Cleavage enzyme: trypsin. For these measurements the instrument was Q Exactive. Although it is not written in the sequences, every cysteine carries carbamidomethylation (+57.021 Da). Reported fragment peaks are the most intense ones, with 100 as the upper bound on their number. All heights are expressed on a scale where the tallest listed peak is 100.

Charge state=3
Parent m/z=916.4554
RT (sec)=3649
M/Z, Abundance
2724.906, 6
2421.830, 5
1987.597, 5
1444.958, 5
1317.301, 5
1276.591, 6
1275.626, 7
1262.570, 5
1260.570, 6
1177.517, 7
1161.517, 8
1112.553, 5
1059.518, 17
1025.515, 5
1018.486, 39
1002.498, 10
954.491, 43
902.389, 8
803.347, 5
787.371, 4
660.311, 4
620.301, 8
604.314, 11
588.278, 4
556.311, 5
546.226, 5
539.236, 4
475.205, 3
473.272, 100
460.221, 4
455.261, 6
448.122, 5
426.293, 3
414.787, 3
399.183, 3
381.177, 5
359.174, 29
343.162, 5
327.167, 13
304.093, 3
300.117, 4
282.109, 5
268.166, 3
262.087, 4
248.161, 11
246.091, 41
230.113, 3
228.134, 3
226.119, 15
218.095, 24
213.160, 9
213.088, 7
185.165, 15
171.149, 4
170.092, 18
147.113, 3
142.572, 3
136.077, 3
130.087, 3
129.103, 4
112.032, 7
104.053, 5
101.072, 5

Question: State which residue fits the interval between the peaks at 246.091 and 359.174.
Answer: Between the peaks lies a gap of 113.083, matching leucine or isoleucine (L/I), for which the residue mass is 113.084.

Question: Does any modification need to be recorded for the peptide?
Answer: Yes. The peptide carries the following: oxidation on M23.

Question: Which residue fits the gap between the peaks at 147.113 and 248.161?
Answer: The difference is 101.048, which corresponds to threonine (T), residue mass 101.048.

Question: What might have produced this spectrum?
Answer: NMITGAAQMDGAVLVVSAPDSVM[+15.9949]PQTK (99%)

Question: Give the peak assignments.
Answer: 101.072 (imm(Q)); 104.053 (imm(M)); 129.103 (y1-H2O); 130.087 (y1-NH3); 147.113 (y1); 185.165 (VL-CO internal); 213.088 (PD internal); 213.160 (VL internal); 218.095 (a2); 226.119 (PQ internal); 228.134 (y4-H2O++); 230.113 (QT internal); 246.091 (b2); 248.161 (y2); 282.109 (PDS-H2O internal); 300.117 (PDS internal); 304.093 (MDG internal); 327.167 (PQT internal); 343.162 (DGAV internal); 359.174 (b3); 455.261 (y4-H2O); 460.221 (b4); 473.272 (y4); 546.226 (PDSVM[+15.9949] internal); 556.311 (y5-CH4SO); 588.278 (b6); 620.301 (y5); 787.371 (b8); 954.491 (y9-CH4SO); 1018.486 (y9); 1112.553 (y11-CH4SO); 1260.570 (b13); 1275.626 (y12)

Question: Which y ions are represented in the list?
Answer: y1, y2, y4, y5, y9 and y12.

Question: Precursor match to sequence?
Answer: The theoretical value, m/z 916.4519, yields a relative error of +3.8 ppm.

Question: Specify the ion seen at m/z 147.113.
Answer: The identity of the m/z 147.113 peak is y1: the last residue (K), charge 1+.